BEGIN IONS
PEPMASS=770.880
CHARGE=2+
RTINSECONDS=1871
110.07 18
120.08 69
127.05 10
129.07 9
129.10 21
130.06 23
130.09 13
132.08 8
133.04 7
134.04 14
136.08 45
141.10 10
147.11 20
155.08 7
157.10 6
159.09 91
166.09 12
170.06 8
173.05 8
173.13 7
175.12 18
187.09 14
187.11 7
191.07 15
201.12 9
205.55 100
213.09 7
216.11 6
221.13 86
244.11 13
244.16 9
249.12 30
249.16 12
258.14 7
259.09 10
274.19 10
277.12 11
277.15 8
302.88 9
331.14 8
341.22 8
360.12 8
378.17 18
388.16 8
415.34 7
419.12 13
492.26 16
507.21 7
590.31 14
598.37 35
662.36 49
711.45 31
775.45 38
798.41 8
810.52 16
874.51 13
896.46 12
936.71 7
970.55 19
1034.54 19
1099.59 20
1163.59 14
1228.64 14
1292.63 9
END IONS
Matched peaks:
175.12,y1
274.19,y2
492.26,y4
662.36,y6
775.45,y7
874.51,y8
1034.54,y9
1163.59,y10
1292.63,y11
249.12,b2
378.17,b3
507.21,b4
598.37,y6-CH4SO
711.45,y7-CH4SO
810.52,y8-CH4SO
970.55,y9-CH4SO
1099.59,y10-CH4SO
1228.64,y11-CH4SO
221.13,a2
419.12,internal-EEC[Carbamidomethyl]
120.08,imm F
133.04,imm C(cam)
Putative peptide: TFEEC[Carbamidomethyl]VLGLAM[Oxidation]VR (0.99)
Explained intensity: 46% | Bonds covered: 9 of 12 | Order not shown by the fragments: T1-F2, G8-L9, A10-M11

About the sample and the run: The specimen is from Mus musculus. Conditions of this sample: treatment: anti-MCCA antibody pull-down. The proteins were cleaved with trypsin. Instrument used: Q Exactive. Fragmentation used: HCD.